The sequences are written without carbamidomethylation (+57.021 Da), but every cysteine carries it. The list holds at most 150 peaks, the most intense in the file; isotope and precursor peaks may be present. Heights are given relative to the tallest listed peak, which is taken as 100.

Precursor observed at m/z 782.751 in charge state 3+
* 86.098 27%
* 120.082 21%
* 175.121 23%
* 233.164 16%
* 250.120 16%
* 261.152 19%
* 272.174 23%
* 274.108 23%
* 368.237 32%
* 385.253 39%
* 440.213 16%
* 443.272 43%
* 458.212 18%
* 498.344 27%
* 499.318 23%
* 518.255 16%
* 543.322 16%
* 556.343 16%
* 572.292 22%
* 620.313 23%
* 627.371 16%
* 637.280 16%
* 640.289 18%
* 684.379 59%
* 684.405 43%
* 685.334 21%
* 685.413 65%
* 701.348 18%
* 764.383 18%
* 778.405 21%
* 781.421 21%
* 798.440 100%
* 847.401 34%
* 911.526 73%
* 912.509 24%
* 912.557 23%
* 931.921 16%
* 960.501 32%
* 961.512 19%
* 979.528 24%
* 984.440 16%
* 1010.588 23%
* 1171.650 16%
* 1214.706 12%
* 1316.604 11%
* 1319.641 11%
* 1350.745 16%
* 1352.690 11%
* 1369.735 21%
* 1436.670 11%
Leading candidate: LFLEQFSIPTCVLNGELPLR
Confidence: 0.90
Elemental formula: C108H172N26O30S
Monoisotopic mass: 2345.2453 Da
Matched intensity: 43%
Backbone bonds with an ion: 9 of 19
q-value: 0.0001
Source protein: Probable ATP-dependent RNA helicase DDX56 (DDX56, Q9NY93)
Protein positions: 276-295
Organism: Homo sapiens
Measured neutral mass: 2345.231 Da
Residues the ladder does not order: L1-F6, S7-C11, P18-L19
Peak assignments:
* 86.098 = L/I immonium
* 120.082 = F immonium
* 175.121 = y1
* 233.164 = a2
* 385.253 = y3
* 498.344 = y4
* 518.255 = internal-FLEQ
* 627.371 = y5
* 684.405 = y6
* 685.334 = internal-PTCVLN
* 778.405 = b6
* 798.440 = y7
* 911.526 = y8
* 960.501 = b8-H2O
* 961.512 = b8-H2O isotope
* 1010.588 = y9
* 1319.641 = b11-NH3
* 1350.745 = y12-H2O

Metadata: The sample analysed here came from Homo sapiens. Deep one-shot shotgun proteome profiling of a human induced pluripotent stem cell line using a two-meter monolithic silica C18 capillary column without prefractionation. Measurements were done in triplicate to build a customized protein database; there are no experimental groups. The sample: strain: induced pluripotent stem cell line 606A1, passage 46; material: cell lysate. The digest was prepared with trypsin. MS used: TripleTOF 5600.